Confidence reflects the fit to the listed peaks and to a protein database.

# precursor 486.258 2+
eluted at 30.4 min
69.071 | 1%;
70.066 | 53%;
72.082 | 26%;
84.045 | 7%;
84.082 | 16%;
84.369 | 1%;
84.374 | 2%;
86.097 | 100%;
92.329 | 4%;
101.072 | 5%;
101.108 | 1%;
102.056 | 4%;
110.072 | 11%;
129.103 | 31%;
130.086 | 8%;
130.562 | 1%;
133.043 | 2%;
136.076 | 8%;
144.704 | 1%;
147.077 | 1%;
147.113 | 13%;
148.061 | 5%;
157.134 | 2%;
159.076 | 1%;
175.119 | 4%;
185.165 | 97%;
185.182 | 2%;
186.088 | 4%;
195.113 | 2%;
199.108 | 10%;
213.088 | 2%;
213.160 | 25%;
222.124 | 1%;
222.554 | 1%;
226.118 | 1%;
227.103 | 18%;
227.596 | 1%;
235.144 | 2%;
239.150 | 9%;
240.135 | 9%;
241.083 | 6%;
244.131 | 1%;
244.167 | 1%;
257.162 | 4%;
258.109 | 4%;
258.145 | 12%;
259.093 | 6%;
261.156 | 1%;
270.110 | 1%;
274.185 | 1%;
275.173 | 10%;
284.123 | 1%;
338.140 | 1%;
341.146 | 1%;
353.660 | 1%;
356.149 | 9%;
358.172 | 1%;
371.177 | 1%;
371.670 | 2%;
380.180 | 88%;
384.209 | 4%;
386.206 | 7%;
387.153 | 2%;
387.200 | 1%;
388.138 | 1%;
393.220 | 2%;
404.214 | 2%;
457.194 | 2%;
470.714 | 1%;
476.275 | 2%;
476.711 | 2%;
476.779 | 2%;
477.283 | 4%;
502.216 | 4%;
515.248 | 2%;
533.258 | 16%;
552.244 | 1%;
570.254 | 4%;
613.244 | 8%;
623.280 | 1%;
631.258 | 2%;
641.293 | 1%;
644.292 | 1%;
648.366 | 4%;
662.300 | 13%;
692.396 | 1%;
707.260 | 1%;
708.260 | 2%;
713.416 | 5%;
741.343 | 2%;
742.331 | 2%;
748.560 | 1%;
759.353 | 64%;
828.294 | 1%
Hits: {"IVPEEEQK": 0.99}
Molecular formula: C42H70N10O16
Share of listed intensity explained: 83%
Bond coverage: 6 of 7
Organism: Mus musculus
Annotation:
ion	m/z
imm. P	70.066
imm. V	72.082
imm. E-H2O	84.045
imm. K-NH3	84.082
imm. L/I	86.097
imm. Q	101.072
imm. K	101.108
imm. E	102.056
y1-H2O	129.103
y1-NH3	130.086
y1	147.113
a2	185.165
int PE-CO	199.108
b2	213.160
int PE	227.103
int EE-H2O	241.083
y2-H2O	257.162
int EQ	258.109
y2-NH3	258.145
int EE	259.093
y2	275.173
int PEE	356.149
y6-H2O^2	371.177
y6-NH3^2	371.670
y6^2	380.180
y3-H2O	386.206
int EEQ	387.153
int EEE	388.138
y3	404.214
y4-H2O	515.248
y4	533.258
int PEEEQ	613.244
y5-H2O	644.292
y5	662.300
y6-H2O	741.343
y6-NH3	742.331
y6	759.353

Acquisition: This one is from Mus musculus. Experimental condition: strain: A20; tumor type: B cell lymphoma; extract: membrane-enriched fraction. Protease for the digest: trypsin. The instrument in this experiment was Q Exactive; ions were fragmented by HCD.